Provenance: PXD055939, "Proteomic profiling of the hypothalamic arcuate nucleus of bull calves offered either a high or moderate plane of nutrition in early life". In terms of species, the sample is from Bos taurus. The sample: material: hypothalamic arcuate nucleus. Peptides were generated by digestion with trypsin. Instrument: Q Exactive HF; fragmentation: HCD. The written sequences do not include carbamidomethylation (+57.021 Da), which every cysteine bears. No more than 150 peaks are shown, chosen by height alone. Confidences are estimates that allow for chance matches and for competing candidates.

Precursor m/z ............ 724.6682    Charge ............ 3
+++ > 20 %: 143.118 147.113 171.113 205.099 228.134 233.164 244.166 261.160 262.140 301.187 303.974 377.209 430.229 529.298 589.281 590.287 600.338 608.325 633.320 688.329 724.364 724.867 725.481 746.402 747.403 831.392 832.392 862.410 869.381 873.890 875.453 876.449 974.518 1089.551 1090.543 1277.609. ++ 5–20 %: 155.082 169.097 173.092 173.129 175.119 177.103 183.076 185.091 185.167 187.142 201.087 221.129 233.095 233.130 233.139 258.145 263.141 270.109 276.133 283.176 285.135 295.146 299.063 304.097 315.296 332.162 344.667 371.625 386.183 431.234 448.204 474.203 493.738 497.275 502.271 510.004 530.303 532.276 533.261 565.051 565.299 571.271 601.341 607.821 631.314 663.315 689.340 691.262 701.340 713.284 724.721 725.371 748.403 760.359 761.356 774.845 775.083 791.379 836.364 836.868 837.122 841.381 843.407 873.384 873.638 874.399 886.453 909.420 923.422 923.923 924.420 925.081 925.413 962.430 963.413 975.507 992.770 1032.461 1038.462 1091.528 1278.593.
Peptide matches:
#1 GFAVLEYETAEMAEEAQQR	high, 90%
Mods: none
Molecular formula: C93H142N24O34S
Precursor mass error: -0.6 ppm
Matched intensity: 6%
Backbone bonds with an ion: 8 of 18
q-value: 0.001
Organism: Bos taurus
Order not fixed by the main ion series: G1-F2, V4-E11, A16-Q18
Fragment annotation:
ion	m/z
b2	205.10
y7	831.39
y6	760.36
b3	276.13
y4	502.27
y8	962.43
y5	631.31
y6 M+1	761.36
a2	177.10
y1	175.12
Apparently also in the isolation window: VAGMDVELTVEER (2+), giving b2 171.11, b3 228.13, b5 474.20, y5 633.32, y6 746.40